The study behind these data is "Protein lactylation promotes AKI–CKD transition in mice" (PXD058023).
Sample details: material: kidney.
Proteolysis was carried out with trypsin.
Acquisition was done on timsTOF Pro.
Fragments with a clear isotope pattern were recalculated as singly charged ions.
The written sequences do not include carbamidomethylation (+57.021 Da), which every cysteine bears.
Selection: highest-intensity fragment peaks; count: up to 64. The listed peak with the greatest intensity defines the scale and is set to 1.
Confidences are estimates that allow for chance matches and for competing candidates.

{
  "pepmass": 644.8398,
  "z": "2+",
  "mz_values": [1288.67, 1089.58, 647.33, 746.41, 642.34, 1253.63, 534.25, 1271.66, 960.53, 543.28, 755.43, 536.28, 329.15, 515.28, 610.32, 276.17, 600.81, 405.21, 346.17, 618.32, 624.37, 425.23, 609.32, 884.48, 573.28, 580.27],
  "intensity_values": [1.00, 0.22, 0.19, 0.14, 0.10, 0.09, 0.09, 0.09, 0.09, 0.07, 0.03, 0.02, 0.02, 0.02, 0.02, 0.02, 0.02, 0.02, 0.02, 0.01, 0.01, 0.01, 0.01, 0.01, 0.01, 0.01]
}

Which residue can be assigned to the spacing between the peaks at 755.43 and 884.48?
The residue matching the gap of 129.05 is glutamate (E), residue mass 129.04.

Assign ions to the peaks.
276.17	y2 +TR
405.21	y3 +E
534.25	y4 +E
647.33	y5 +L
746.41	y6 +V
960.53	y7 +K(+86.04)
1089.58	y8 +E
609.32	y9²⁺ +Q
329.15	b3 +AQE
543.28	b4 +K(+86.04)
642.34	b5 +V
755.43	b6 +L
884.48	b7 +E
536.28	y8-H2O²⁺
600.81	y9-NH3²⁺
515.28	a4
1288.67	p

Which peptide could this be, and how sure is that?
#1 AQEK(+86.04)VLEETR	90%